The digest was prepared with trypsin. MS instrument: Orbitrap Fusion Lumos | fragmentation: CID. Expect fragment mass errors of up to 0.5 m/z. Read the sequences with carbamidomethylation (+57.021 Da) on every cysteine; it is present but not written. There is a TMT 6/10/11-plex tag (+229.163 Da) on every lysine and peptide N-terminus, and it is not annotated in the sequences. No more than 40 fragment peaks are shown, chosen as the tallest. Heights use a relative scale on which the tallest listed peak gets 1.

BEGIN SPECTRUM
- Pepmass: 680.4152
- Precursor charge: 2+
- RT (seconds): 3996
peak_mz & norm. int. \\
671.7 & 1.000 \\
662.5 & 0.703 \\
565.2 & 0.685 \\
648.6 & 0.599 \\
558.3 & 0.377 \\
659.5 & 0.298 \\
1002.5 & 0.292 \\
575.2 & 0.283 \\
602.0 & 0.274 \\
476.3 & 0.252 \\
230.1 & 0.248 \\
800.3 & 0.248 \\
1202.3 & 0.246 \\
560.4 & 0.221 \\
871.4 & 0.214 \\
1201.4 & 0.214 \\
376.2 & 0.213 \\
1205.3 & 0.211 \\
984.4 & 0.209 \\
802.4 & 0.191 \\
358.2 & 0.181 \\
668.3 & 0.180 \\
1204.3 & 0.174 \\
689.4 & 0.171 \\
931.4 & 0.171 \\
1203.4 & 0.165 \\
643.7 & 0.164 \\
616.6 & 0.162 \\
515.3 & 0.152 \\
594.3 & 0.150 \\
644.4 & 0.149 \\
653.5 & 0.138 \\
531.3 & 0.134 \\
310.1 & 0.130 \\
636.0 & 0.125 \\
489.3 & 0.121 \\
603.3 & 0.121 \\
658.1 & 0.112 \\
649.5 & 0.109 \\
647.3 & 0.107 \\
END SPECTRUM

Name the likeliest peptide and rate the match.
#1 QAEIEALK 0.99

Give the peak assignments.
376.2  y1
489.3  y2
560.4  y3
689.4  y4
802.4  y5
931.4  y6
1002.5  y7
358.2  b1
558.3  b3
800.3  b5
871.4  b6
984.4  b7
671.7  p-H2O 2+